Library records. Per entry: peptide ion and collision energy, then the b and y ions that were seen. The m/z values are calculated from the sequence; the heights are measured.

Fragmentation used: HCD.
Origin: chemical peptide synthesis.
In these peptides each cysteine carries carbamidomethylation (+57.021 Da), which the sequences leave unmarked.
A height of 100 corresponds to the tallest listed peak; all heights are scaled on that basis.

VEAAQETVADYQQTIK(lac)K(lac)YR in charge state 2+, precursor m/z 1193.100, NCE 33
<pre>
Peak: 175.12 / 100 y1;
Peak: 229.12 / 69 b2;
Peak: 300.16 / 58 b3;
Peak: 338.18 / 51 y2;
Peak: 738.41 / 30 y4;
Peak: 851.50 / 33 y5;
Peak: 1080.60 / 33 y7;
Peak: 1371.73 / 50 y9;
Peak: 1486.75 / 30 y10;
Peak: 1557.79 / 61 y11
</pre>

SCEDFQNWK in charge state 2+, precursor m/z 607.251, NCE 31
<pre>
Peak: 147.11 / 76 y1;
Peak: 248.07 / 98 b2;
Peak: 333.19 / 39 y2;
Peak: 377.11 / 6 b3;
Peak: 419.20 / 3 y6 2+;
Peak: 447.24 / 38 y3;
Peak: 492.14 / 14 b4;
Peak: 563.73 / 1 y8 2+;
Peak: 575.29 / 21 y4;
Peak: 639.21 / 4 b5;
Peak: 722.36 / 44 y5;
Peak: 837.39 / 67 y6;
Peak: 881.31 / 1 b7;
Peak: 966.43 / 100 y7;
Peak: 1126.46 / 3 y8
</pre>

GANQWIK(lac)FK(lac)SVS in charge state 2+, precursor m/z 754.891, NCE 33
<pre>
Peak: 129.07 / 31 b2;
Peak: 205.12 / 30 y2;
Peak: 243.11 / 100 b3;
Peak: 371.17 / 45 b4;
Peak: 492.27 / 26 y4;
Peak: 557.25 / 74 b5;
Peak: 639.33 / 13 y5;
Peak: 670.33 / 47 b6;
Peak: 839.45 / 9 y6;
Peak: 870.45 / 34 b7;
Peak: 1017.52 / 30 b8
</pre>

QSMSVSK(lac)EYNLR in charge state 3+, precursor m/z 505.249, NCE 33
<pre>
Peak: 175.12 / 54 y1;
Peak: 216.10 / 3 b2;
Peak: 288.20 / 90 y2;
Peak: 402.25 / 5 y3;
Peak: 410.70 / 5 b7 2+;
Peak: 475.22 / 3 b8 2+;
Peak: 565.31 / 10 y4;
Peak: 694.35 / 100 y5;
Peak: 820.39 / 15 b7
</pre>